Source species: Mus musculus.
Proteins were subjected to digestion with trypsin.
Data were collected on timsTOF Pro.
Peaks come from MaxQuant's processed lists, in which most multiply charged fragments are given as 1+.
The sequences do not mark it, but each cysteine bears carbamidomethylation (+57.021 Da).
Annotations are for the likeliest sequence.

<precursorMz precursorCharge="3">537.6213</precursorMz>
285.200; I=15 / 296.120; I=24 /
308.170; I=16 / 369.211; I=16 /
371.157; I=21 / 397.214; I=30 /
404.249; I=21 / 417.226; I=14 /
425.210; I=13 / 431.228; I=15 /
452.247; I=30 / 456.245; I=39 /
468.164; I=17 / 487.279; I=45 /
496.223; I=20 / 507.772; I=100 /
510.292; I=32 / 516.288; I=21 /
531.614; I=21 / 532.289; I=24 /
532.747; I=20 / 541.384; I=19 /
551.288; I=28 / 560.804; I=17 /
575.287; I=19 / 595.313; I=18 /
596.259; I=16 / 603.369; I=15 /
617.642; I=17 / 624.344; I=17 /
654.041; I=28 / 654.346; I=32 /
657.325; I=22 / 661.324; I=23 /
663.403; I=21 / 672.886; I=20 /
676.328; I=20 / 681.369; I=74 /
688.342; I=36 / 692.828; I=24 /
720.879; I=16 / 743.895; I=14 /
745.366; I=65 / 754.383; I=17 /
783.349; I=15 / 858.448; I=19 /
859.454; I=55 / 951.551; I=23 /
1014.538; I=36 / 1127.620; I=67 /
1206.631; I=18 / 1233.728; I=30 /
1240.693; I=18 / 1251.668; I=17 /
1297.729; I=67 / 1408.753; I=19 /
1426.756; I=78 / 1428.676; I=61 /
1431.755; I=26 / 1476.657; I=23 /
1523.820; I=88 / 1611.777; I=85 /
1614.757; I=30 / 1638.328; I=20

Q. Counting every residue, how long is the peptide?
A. Residue count: 16.

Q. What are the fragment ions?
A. {"b3-H2O": 296.120, "internal-LGH": 308.170, "b4": 371.157, "y4": 404.249, "y10^2+": 507.772, "internal-PEGLL": 510.292, "precursor-CH4SO^3+": 516.288, "precursor-H2O^3+": 531.614, "y5": 551.288, "y6-CH4SO": 624.344, "b7": 654.346, "y7-CH4SO": 681.369, "y6": 688.342, "y7": 745.366, "y8": 858.448, "y10": 1014.538, "y11": 1127.620, "y13-CH4SO": 1233.728, "y12": 1240.693, "y13": 1297.729, "y14-H2O": 1408.753, "y14": 1426.756, "y15": 1523.820}

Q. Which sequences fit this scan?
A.
1. SPEGLLGVLGHM(+15.99)LSGK (confidence 0.99)

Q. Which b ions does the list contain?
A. b4 and b7.

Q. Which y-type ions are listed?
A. y4, y5, y6, y7, y8, y10, y11, y12, y13, y14 and y15.

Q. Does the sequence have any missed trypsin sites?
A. It has none.